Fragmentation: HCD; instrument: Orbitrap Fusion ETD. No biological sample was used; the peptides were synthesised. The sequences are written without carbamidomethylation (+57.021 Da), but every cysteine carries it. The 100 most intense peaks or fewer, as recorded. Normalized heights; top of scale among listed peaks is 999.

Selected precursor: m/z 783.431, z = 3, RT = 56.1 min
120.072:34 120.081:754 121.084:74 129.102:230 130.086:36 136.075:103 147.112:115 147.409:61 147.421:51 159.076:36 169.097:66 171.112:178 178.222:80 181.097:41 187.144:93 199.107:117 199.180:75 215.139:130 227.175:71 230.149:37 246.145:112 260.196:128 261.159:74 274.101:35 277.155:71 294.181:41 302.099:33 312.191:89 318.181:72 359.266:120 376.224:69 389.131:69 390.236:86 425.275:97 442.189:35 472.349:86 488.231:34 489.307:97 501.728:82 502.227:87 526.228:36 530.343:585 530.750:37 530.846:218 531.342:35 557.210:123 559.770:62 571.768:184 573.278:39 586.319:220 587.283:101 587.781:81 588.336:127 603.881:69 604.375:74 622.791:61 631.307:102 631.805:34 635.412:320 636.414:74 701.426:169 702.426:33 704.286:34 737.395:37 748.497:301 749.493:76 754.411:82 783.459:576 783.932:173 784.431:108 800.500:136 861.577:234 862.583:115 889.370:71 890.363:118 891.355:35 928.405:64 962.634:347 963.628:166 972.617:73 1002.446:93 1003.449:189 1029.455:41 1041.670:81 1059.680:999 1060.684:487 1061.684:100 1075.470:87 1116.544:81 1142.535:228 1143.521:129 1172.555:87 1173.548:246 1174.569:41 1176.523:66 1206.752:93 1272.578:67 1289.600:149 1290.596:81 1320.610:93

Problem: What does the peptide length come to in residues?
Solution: Number of residues: 21.

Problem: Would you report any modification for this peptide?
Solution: Nope.

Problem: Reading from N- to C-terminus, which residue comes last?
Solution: It is lysine (K).

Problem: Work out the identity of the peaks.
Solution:
- 1059.68: y_9
- 120.08: Imm-F
- 530.34: y_9 2+
- 1060.68: y_9 isotope
- 962.63: y_8
- 635.41: y_5
- 748.50: y_6
- 861.58: y_7
- 129.10: y_1-H2O
- 530.85: y_9 2+ isotope
- 171.11: int. PT-CO
- 701.43: int. PTLIYI
- 963.63: y_8 isotope
- 1289.60: b_12
- 215.14: int. TL
- 260.20: y_2
- 588.34: int. PTLIY
- 359.27: y_3
- 199.11: int. PT
- 862.58: y_7 isotope
- 147.11: y_1
- 136.08: Imm-Y
- 1061.68: y_9 2nd isotope
- 425.28: int. LPTL
- 489.31: int. IYIV
- 187.14: int. TL-CO
- 312.19: int. LPT
- 390.24: int. LIY
- 472.35: y_4
- 1290.60: b_12 isotope
- 1041.67: y_9-H2O
- 749.49: y_6 isotope
- 199.18: int. LI-CO
- 261.16: int. FL
- 636.41: y_5 isotope
- 121.08: Imm-F isotope
- 227.18: int. LI
- 277.16: int. IY
- 376.22: int. YIV
- 389.13: int. SADD
- 1272.58: b_12-NH3
- 1176.52: b_11
- 169.10: int. PA
- 181.10: int. PT-H2O
- 294.18: int. LPT-H2O
- 1029.46: b_10
- 230.15: b_2
- 130.09: y_1-NH3
- 159.08: int. AS
- 442.19: int. PASAD
- 531.34: y_9 2+ 2nd isotope
- 274.10: int. SAD
- 302.10: int. ADD
- 702.43: int. PTLIYI isotope

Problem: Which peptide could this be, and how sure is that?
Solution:
  TKNEPASADDFLPTLIYIVLK, confident

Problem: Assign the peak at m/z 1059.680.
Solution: The signal at m/z 1059.680 corresponds to y_9, namely the last 9 residues (PTLIYIVLK), charge 1+.

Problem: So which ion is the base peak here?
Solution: For m/z 1059.680, the assignment is y_9: the last 9 residues (PTLIYIVLK), charge 1+.

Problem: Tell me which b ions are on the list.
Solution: b2, b10, b11 and b12.

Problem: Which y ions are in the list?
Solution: y1, y2, y3, y4, y5, y6, y7, y8 and y9.